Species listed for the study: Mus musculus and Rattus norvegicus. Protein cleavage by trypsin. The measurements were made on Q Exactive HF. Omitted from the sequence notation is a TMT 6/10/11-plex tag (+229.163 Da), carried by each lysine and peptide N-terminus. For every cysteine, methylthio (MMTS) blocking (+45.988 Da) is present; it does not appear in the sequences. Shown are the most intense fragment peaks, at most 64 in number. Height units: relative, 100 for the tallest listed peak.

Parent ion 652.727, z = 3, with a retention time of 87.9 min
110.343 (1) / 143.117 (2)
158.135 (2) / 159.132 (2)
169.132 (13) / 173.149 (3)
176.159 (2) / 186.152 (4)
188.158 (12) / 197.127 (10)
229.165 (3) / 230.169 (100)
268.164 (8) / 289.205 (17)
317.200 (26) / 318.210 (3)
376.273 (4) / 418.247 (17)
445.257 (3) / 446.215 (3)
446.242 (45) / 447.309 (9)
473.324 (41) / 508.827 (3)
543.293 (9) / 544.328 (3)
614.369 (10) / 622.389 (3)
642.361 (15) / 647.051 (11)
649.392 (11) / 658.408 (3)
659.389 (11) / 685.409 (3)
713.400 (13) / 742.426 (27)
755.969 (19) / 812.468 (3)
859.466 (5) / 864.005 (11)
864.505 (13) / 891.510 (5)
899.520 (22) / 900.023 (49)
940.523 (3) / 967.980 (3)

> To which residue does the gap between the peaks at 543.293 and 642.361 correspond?
A residue mass of 99.068, that of valine (V), matches the observed gap of 99.068.

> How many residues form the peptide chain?
It contains 12 residues.

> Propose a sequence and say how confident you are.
{"SEPVAVQKGEPK": "99%"}

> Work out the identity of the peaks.
230.17: intact tag
446.24: b2
473.32: y2
742.43: b10(2+)
317.20: b1
755.97: y10(2+)
289.21: a1
418.25: a2
642.36: b4
169.13: internal PV-CO
713.40: b5
649.39: b8(2+)
659.39: y4
647.05: prec-NH3(3+)
197.13: internal PV
614.37: a4
543.29: b3
268.16: internal PVA
376.27: y1
812.47: b6
940.52: b7
622.39: y7(2+)
508.83: y5(2+)
544.33: internal KGE

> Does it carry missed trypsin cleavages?
Yes, 1: after K8.

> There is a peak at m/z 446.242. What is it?
m/z 446.242 is b2: the first 2 residues (SE), charge 1+.

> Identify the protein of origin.
PDZ and LIM domain protein 5 (Pdlim5, Q62920, Rattus norvegicus), residues 90 to 101.

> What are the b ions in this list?
b1, b2, b3, b4, b5, b6, b7, b8 and b10.